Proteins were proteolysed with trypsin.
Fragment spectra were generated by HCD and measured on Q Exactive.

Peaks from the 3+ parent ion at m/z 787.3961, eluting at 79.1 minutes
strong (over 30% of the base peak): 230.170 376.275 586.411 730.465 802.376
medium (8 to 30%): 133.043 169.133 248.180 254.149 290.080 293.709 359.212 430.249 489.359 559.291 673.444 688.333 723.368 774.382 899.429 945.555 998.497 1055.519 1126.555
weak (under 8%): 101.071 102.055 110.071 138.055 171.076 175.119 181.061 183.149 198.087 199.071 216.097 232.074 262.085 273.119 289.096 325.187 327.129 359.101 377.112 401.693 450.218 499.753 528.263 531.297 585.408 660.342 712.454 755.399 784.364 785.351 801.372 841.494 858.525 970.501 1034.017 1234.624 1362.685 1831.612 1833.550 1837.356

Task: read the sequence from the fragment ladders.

The precursor at m/z 787.3961, charge 3+, has a neutral mass of 2359.166 Da.

y series (read from the C-terminus; start 19.018, water plus a proton):
y1 376.275: +357.257 = K(+229.16)
y2 489.359: +113.084 = L/I
y3 586.411: +97.052 = P
y4 673.444: +87.033 = S
y5 730.465: +57.021 = G
y6 858.525: +128.060 = Q
y7 945.555: +87.030 = S
y9 1234.624: +289.069 = a gap, perhaps C(+57.02) + E
y 1362.685: +128.061 = a gap, perhaps Q, or A + G
MH+ - last y ion: 997.49 = a gap, not read here

With a proton (1.007) as the starting point, the b ladder from the N-terminus reads:
b1 359.212: +358.205 = E with the terminal +229.16
b2 430.249: +71.037 = A
b3 559.291: +129.042 = E
b4 688.333: +129.042 = E
b5 802.376: +114.043 = N
b6 899.429: +97.053 = P
b7 998.497: +99.068 = V
b8 1055.519: +57.022 = G
b9 1126.555: +71.036 = A

These steps get as far as [TMT6plex]-EAEENPVGA<289.069>SQGSPLK[TMT6plex], leaving the gaps open. L = Leu or Ile.

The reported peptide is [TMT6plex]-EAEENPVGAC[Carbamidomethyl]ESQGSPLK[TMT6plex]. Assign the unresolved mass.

289.069 = C[Carbamidomethyl]E (calculated 289.073)
Peptide mass: 2359.173 Da (calculated).

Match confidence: firm, 99%
Matched peaks:
imm(Q) 101.071
imm(E) 102.055
imm(C(cam)) 133.043
internal SQ-H2O 198.087
internal SQ 216.097
whole tag 230.170
internal AC[Carbamidomethyl] 232.074
internal PVG 254.149
internal C[Carbamidomethyl]E-CO 262.085
internal SQG 273.119
internal GAC[Carbamidomethyl] 289.096
internal C[Carbamidomethyl]E 290.080
y3++ 293.709
internal PVGA 325.187
internal C[Carbamidomethyl]ES-H2O 359.101
b1+ 359.212
y1+ 376.275
internal C[Carbamidomethyl]ES 377.112
b2+ 430.249
y2+ 489.359
a3+ 531.297
b3+ 559.291
y3+ 586.411
a4+ 660.342
y4+ 673.444
b4+ 688.333
y5-H2O+ 712.454
y5+ 730.465
a5+ 774.382
b5-H2O+ 784.364
b5-NH3+ 785.351
b5+ 802.376
y6-NH3+ 841.494
y6+ 858.525
b6+ 899.429
y7+ 945.555
a7+ 970.501
b7+ 998.497
b8+ 1055.519
b9+ 1126.555
y9+ 1234.624
y11+ 1362.685